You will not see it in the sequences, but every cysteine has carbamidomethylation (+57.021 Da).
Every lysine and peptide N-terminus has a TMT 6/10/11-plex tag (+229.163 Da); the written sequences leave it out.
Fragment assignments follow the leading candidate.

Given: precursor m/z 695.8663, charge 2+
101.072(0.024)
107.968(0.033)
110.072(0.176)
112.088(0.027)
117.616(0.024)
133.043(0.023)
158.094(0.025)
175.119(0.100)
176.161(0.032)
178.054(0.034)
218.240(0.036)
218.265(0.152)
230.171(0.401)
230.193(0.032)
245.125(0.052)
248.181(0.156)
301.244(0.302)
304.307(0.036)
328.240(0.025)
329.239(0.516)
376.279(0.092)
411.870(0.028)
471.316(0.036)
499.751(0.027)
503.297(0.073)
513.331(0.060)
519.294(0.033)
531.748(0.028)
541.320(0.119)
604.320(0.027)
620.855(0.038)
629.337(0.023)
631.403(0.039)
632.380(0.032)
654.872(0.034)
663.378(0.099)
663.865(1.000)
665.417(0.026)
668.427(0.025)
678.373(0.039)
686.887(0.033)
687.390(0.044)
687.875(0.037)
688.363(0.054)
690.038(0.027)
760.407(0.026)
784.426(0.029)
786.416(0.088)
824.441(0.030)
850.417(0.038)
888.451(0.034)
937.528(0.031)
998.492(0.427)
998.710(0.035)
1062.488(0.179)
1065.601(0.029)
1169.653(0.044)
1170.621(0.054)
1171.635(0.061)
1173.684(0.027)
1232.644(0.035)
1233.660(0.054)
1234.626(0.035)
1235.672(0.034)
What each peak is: 101.072 Q immonium, 112.088 R-17 immonium, 158.094 y1-17, 175.119 y1, 230.171 cleaved tag, 245.125 y2-17, 301.244 a1, 329.239 b1, 499.751 y9-64^2, 503.297 y4, 513.331 a3, 531.748 y9^2, 541.320 b3, 663.865 prec-64^2, 688.363 b4, 786.416 y7-64, 824.441 b6-64, 850.417 y7, 888.451 b6, 937.528 b7-64, 998.492 y9-64, 1062.488 y9
First choice: VPDM[+15.9949]AEIQSR (prob. 95%)
Chemical formula: C55[13C]4H100N15[15N]O20S | Precursor error: +4.0 ppm | Share of listed intensity explained: 65% | Protein match: Patatin-like phospholipase domain containing 6 (Pnpla6, M0R715) | Residues: 1178-1187 | Organism: Rattus norvegicus | Measured neutral mass: 1389.718 Da | Residues the ladder does not order: P2-D3, A5-E6, I7-S9

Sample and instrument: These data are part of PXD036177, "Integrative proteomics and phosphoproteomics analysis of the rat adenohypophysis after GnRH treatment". Material from Rattus norvegicus was analysed. Experimental condition: material: adenohypophysis; multiplexed conditions: negative control and GnRH (gonadorelin) treated. The peptides result from digestion with trypsin. Data were collected with HCD fragmentation on Q Exactive HF.